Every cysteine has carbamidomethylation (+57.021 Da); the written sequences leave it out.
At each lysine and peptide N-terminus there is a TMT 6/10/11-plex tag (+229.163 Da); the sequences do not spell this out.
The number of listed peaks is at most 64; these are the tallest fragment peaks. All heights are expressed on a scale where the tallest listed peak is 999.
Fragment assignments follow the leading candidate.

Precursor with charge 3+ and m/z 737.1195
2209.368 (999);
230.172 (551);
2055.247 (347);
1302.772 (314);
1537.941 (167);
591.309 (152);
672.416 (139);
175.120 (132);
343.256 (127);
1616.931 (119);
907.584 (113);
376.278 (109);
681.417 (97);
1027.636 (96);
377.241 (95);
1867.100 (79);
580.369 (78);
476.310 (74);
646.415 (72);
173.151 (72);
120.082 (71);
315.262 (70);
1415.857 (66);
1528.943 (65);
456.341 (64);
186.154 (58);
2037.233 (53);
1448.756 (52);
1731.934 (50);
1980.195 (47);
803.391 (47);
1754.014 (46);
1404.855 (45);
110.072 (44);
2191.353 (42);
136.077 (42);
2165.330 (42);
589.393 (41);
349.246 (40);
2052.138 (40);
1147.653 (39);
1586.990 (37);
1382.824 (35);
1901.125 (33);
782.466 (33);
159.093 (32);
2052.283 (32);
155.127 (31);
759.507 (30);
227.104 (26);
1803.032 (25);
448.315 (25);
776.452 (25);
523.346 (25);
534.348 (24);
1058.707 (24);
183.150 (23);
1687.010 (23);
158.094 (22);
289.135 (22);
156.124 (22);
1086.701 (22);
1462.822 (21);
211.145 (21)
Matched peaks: 376.278 y1+ +K, 523.346 y2+ +F, 580.369 y3+ +G, 681.417 y4+ +T, 907.584 y6+ +LL, 1537.941 y10+, 1754.014 y12+ +TD, 1867.100 y13+ +L, 343.256 b1+ +L, 456.341 b2+ +L, 672.416 b4+ +TD, 1086.701 b6+ +GK, 1302.772 b8+ +TD, 1415.857 b9+ +L, 1528.943 b10+ +L, 1687.010 b12+ +TG, 315.262 a1+, 1058.707 a6+, 120.082 imm(F), 230.172 intact tag
Matches:
* LLTDGKTDLLTGFK - 0.99
Molecular formula: C93[13C]12H176N19[15N]3O28
Calculated monoisotopic mass: 2208.3338 Da
Error: +1.3 ppm
Bonds covered: 10 of 13
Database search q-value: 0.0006
Protein: DNA topoisomerase (topB, Q0K5G1)
Location: 780-793
Species: Cupriavidus necator
Measured neutral mass: 2208.337 Da
Residues the ladder does not order: T3-D4, G5-K6, T7-D8

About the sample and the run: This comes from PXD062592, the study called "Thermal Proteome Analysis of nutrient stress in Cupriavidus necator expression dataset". The analysed material came from Cupriavidus necator H16. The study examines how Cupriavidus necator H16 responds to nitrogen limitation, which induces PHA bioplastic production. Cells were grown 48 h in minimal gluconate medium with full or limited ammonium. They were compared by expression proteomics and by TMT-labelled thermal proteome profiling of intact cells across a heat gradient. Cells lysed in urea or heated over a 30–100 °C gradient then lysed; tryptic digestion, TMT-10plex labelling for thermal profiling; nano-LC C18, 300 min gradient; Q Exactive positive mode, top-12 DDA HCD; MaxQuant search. Conditions of this sample: strain: H16; material: cells. The protease here was trypsin. For these measurements the instrument was Q Exactive. Charge deconvolution was applied to those fragments whose charge was readable.